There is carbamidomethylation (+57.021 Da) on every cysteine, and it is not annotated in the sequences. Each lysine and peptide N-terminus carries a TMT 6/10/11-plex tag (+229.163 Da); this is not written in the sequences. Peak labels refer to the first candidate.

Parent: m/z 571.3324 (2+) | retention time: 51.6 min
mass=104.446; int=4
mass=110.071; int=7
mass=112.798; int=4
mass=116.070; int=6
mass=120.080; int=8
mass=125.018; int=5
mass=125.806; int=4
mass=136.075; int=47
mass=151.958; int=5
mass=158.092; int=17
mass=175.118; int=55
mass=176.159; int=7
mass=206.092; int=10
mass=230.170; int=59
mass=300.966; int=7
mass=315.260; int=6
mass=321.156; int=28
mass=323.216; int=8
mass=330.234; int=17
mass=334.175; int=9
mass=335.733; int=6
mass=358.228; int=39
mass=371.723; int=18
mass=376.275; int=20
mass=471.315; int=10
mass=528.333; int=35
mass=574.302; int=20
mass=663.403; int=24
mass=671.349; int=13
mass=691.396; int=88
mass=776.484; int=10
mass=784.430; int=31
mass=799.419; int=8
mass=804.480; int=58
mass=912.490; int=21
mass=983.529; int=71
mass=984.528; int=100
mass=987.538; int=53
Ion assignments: y1 +R = 175.118; y5 = 671.349; y6 +I = 784.430; b1 +Q = 358.228; b2 +I = 471.315; b3 +G = 528.333; b4 +Y = 691.396; b5 +I = 804.480; y1-NH3 = 158.092; y2-NH3 = 321.156; a1 = 330.234; a4 = 663.403; a5 = 776.484; int IGY = 334.175; imm. Y = 136.075; intact tag = 230.170
Candidates, best first:
1. QIGYIYR: 98%
Mods: only the fixed ones
Formula: C51[13C]4H85N12[15N]O13
Theoretical neutral mass: 1140.6494 Da
Matched intensity: 58%
Bonds covered: 6 of 6
Protein: Histidine-rich glycoprotein (HRG, A0ABI7ZG80)
Residues: 489-495
Observed mass: 1140.650 Da

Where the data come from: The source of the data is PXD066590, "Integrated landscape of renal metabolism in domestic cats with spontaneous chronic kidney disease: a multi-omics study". The sample was sourced from Felis catus. The sample: material: kidney medulla. The peptides result from digestion with trypsin. MS used: Orbitrap Fusion Lumos.